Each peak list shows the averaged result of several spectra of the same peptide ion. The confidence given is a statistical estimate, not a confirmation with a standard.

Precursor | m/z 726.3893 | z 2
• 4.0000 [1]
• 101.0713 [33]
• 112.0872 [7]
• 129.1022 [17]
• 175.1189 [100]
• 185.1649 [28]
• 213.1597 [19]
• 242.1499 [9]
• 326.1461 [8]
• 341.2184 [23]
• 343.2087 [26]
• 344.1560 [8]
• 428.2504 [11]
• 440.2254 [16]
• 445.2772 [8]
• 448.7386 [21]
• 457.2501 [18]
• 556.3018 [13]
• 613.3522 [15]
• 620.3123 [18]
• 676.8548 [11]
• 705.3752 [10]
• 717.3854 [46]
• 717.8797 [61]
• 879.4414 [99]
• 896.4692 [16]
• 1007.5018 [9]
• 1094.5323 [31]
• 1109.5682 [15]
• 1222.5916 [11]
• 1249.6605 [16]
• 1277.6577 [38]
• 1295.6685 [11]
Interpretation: VLQSQPGERNPAR (99%)
PTMs: none | Molecular formula: C60H102N22O20 | Organism: Escherichia coli | Stretches of unproven order: P6-E8, P11-A12
Assignments:
101.0713	Imm-Q
112.0872	Imm-R-NH3
175.1189	y(1)
185.1649	a(2)
213.1597	b(2)
242.1499	int LQ
326.1461	int QSQ-H2O
341.2184	b(3)
343.2087	y(3)
344.1560	int QSQ
428.2504	b(4)
440.2254	y(4)-NH3
448.7386	y(8)++
457.2501	y(4)
613.3522	y(5)
620.3123	y(11)++
676.8548	y(12)++
717.3854	prec-H2O++
717.8797	prec-NH3++
879.4414	y(8)-NH3
896.4692	y(8)
1007.5018	y(9)-NH3
1094.5323	y(10)-NH3
1109.5682	b(10)
1222.5916	y(11)-NH3
1249.6605	a(12)
1277.6577	b(12)

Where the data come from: The sample was prepared from Escherichia coli. Fragmented by HCD.